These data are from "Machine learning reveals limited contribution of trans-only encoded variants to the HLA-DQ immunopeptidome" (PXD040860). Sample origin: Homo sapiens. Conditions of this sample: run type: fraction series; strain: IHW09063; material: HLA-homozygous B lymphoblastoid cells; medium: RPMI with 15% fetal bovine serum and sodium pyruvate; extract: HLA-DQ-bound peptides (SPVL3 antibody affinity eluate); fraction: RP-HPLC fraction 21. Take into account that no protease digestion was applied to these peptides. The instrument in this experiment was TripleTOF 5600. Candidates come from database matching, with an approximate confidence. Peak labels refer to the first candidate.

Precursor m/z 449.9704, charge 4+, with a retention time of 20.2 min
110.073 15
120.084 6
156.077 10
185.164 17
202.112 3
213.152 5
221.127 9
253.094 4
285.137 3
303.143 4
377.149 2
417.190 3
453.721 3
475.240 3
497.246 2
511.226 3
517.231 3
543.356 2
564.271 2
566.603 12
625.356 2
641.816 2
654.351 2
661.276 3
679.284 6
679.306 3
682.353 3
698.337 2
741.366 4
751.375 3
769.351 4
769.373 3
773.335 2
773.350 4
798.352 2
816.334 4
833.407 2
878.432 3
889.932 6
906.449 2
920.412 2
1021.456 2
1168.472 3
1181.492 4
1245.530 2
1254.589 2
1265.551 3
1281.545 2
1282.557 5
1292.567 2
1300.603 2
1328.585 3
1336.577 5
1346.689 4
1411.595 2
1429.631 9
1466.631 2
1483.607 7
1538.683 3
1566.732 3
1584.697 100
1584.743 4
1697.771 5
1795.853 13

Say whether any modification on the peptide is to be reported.
No.

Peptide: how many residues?
14 residues long.

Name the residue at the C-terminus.
Histidine, i.e. H.

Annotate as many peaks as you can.
156.077 [y1]; 303.143 [y2]; 417.190 [y3]; 564.271 [y4]; 679.284 [y5]; 816.334 [y6]; 1336.577 [y10]; 1483.607 [y11]; 1584.697 [y12]; 1697.771 [y13]; 566.603 [y13^3]; 213.152 [b2]; 285.137 [y2-18]; 661.276 [y5-18]; 798.352 [y6-18]; 1466.631 [y11-17]; 1566.732 [y12-18]; 185.164 [a2]; 253.094 [internal-HD]; 377.149 [internal-DFN]; 110.073 [H immonium]

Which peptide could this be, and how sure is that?
  VITFNRYSHDFNFH | 99%

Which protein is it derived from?
Hypoxia up-regulated protein 1 (HYOU1, Q9Y4L1), residues 481 to 494.

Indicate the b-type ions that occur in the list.
b2.

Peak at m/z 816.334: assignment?
m/z 816.334 represents y6, namely the last 6 residues (HDFNFH), charge 1+.

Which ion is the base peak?
You are looking at y12 at m/z 1584.697, which corresponds to the last 12 residues (TFNRYSHDFNFH), charge 1+.